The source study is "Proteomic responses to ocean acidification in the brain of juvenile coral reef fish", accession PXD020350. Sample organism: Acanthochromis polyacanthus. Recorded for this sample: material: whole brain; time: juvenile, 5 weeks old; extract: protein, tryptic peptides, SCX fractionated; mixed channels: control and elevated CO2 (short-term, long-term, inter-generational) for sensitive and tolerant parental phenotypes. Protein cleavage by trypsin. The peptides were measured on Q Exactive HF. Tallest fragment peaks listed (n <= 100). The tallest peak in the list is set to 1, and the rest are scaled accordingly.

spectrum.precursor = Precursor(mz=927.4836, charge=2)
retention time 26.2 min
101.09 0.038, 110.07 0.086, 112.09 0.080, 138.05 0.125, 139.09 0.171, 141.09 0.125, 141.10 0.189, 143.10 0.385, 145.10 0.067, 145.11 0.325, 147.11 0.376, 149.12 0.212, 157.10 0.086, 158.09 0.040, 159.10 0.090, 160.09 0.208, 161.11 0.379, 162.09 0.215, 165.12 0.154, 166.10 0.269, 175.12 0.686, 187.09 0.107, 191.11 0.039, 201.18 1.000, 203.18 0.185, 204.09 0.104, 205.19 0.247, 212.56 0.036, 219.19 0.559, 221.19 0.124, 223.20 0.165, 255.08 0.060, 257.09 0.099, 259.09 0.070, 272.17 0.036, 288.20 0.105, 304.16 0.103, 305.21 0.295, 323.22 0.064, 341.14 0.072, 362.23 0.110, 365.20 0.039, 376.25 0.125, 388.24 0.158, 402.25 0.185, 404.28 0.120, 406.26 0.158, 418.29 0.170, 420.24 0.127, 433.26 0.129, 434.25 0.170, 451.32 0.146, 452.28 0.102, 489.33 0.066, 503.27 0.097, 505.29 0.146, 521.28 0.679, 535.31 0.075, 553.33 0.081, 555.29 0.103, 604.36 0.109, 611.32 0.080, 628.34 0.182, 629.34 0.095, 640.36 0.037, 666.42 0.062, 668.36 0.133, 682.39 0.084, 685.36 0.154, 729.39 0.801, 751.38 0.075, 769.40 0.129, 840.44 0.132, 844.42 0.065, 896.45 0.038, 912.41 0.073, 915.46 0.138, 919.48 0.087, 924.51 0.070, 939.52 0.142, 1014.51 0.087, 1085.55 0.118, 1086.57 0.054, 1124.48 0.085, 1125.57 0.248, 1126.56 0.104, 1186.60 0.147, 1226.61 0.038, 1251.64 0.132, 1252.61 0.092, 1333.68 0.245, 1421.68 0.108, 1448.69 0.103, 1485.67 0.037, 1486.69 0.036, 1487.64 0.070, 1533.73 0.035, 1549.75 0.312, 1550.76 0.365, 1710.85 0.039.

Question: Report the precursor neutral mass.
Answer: Result 1852.953 Da; calc: (m/z − 1.00728) × 2.

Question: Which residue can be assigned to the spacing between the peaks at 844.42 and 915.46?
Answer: The residue matching the gap of 71.04 is alanine (A), residue mass 71.04.

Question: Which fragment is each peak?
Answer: [(112.09, "imm. R-NH3"), (158.09, "y1-NH3"), (175.12, "y1"), (288.20, "y2"), (305.21, "cleaved tag"), (341.14, "int(PEN)"), (402.25, "y3"), (406.26, "b1"), (503.27, "b2-H2O"), (521.28, "b2"), (611.32, "y5-NH3"), (628.34, "y5"), (640.36, "a3"), (668.36, "b3"), (729.39, "y6"), (751.38, "b4-H2O"), (769.40, "b4"), (840.44, "b5"), (844.42, "y7"), (915.46, "y8"), (939.52, "b6"), (1014.51, "y9"), (1085.55, "y10"), (1125.57, "b8"), (1186.60, "y11"), (1226.61, "b9"), (1333.68, "y12"), (1448.69, "y13"), (1549.75, "b12-NH3"), (1550.76, "b12-NH3+i")]

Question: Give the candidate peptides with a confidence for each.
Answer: (+304.21)-TN(+0.98)FTAVADTPENLR, probability 0.99

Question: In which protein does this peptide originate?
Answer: LIM and SH3 domain protein 1 (A0A3Q1G7V0), residues 60 to 73.

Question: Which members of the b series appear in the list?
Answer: b1, b2, b3, b4, b5, b6, b8 and b9.